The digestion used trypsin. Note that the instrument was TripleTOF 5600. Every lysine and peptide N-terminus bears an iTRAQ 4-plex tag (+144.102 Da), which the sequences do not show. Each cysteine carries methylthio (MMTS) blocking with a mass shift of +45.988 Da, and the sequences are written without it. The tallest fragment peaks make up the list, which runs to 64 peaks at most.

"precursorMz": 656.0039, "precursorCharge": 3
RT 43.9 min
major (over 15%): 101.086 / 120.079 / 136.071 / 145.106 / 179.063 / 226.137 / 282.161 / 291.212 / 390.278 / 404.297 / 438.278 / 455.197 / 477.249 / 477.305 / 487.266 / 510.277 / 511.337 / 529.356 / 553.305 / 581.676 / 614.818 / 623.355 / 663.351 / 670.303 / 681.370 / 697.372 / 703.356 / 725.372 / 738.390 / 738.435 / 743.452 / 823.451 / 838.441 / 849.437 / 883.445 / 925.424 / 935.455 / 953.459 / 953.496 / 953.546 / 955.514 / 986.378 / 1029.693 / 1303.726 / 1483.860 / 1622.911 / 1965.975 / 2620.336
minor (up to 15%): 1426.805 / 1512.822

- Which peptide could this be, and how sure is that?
  * HLDTNLDFQGQDFK (99%)

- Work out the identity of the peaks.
  120.079 imm F
291.212 y(1)
438.278 y(2)
477.249 b(7) 2+
510.277 b(3)
553.305 y(3)
614.818 b(9) 2+
663.351 y(4)-H2O
681.370 y(4)
697.372 a(5)
725.372 b(5)
738.390 y(5)
838.441 b(6)
849.437 y(6)-NH3
935.455 b(7)-H2O
953.496 b(7)

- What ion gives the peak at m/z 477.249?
  The peak at m/z 477.249 comes from b(7) 2+, that is, the first 7 residues (HLDTNLD), charge 2+.

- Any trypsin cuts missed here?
  No, none.

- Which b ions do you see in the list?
  b3, b5, b6, b7 and b9.